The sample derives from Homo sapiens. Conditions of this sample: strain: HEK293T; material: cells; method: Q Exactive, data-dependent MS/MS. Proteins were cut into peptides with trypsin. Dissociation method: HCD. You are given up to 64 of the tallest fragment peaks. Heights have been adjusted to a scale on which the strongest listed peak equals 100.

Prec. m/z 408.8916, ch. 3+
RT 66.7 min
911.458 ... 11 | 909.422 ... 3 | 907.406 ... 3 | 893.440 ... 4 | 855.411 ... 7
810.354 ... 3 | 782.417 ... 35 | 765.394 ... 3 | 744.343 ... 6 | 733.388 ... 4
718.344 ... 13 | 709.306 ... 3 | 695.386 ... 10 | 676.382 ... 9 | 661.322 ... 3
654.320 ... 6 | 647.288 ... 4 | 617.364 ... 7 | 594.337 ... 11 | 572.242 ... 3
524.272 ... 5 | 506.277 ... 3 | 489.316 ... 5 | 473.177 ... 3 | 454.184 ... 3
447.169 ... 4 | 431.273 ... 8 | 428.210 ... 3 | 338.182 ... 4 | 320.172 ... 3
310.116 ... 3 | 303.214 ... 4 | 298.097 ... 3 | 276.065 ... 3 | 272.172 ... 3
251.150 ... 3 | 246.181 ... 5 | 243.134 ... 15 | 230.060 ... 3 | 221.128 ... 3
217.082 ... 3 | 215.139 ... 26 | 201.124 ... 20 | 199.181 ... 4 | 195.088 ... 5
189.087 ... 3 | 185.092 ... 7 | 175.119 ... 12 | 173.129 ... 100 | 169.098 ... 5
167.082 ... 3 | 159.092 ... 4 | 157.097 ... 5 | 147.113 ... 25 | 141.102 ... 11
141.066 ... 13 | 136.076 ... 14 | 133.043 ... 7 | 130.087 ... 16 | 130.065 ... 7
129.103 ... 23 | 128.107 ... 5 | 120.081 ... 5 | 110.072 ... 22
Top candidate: SLLESTYQRK
ID confidence: 99%
PTMs: none
Theoretical neutral mass: 1223.6510 Da
Matched intensity: 57%
Cleavages seen: 8 of 9
Protein match: Paired amphipathic helix protein Sin3a (SIN3A, Q96ST3)
Protein's organism: Homo sapiens
Neutral mass: 1223.653 Da
Residues whose order the peaks leave open: S1-L2
Ion assignments:
| m/z | ion |
|---|---|
| 129.103 | y1-H2O |
| 130.087 | y1-NH3 |
| 136.076 | imm. Y |
| 147.113 | y1 |
| 173.129 | a2 |
| 189.087 | ST internal |
| 201.124 | b2 |
| 215.139 | LE-CO internal |
| 217.082 | ES internal |
| 243.134 | LE internal |
| 303.214 | y2 |
| 431.273 | y3 |
| 594.337 | y4 |
| 695.386 | y5 |
| 765.394 | y6-NH3 |
| 782.417 | y6 |
| 911.458 | y7 |